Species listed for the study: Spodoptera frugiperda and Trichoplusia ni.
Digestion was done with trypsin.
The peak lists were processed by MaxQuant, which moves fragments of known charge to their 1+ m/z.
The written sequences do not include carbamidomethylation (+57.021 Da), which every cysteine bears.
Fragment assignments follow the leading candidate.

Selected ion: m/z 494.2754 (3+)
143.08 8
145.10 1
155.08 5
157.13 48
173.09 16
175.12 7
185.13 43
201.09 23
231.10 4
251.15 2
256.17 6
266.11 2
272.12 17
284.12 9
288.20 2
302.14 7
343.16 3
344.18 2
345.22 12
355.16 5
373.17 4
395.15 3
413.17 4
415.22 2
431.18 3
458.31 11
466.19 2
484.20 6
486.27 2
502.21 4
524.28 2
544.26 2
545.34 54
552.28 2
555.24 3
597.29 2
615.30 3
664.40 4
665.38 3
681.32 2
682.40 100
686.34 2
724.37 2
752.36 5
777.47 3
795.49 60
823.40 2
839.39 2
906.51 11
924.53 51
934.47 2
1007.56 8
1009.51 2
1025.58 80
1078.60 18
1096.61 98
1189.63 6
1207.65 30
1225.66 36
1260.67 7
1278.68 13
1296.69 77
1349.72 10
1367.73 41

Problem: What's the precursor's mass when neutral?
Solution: Take the m/z, subtract 1.00728, multiply what remains by 3, and you get 1479.804 Da.

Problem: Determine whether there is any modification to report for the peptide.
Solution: No, none.

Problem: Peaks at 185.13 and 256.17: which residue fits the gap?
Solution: The two peaks differ by 71.04; this matches alanine (A), residue mass 71.04.

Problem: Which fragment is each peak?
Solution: 175.12 [y1 +R], 288.20 [y2 +L], 345.22 [y3 +G], 458.31 [y4 +L], 545.34 [y5 +S], 682.40 [y6 +H], 795.49 [y7 +L], 924.53 [y8 +E], 1025.58 [y9 +T], 1096.61 [y10 +A], 1225.66 [y11 +E], 1296.69 [y12 +A], 1367.73 [y13 +A], 185.13 [b2 +LA], 256.17 [b3 +A], 686.34 [b7], 664.40 [y6-H2O], 665.38 [y6-NH3], 777.47 [y7-H2O], 906.51 [y8-H2O], 1007.56 [y9-H2O], 1078.60 [y10-H2O], 1207.65 [y11-H2O], 1278.68 [y12-H2O], 1349.72 [y13-H2O], 157.13 [a2], 143.08 [int AA], 145.10 [int AT-CO], 155.08 [int AT-H2O], 173.09 [int AT], 201.09 [int AE], 231.10 [int TE], 251.15 [int LH], 272.12 [int AAE], 284.12 [int EAT-H2O], 302.14 [int EAT], 343.16 [int AAEA], 344.18 [int TEL], 373.17 [int AEAT], 415.22 [int ATEL], 431.18 [int EATE]

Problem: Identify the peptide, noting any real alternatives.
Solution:
* LAAEATELHSLGLR, 99%

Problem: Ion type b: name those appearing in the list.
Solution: b2, b3 and b7.

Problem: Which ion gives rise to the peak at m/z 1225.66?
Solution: m/z 1225.66 is y11: the last 11 residues (EATELHSLGLR), charge 1+.

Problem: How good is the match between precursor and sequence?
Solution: Against the calculated m/z of 494.2755, the error is -0.1 ppm.

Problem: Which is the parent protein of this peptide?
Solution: non-specific serine/threonine protein kinase (LOC118272441, A0A2H1WXW3, Spodoptera frugiperda), residues 251 to 264; it is shared, with other genes numbering 1.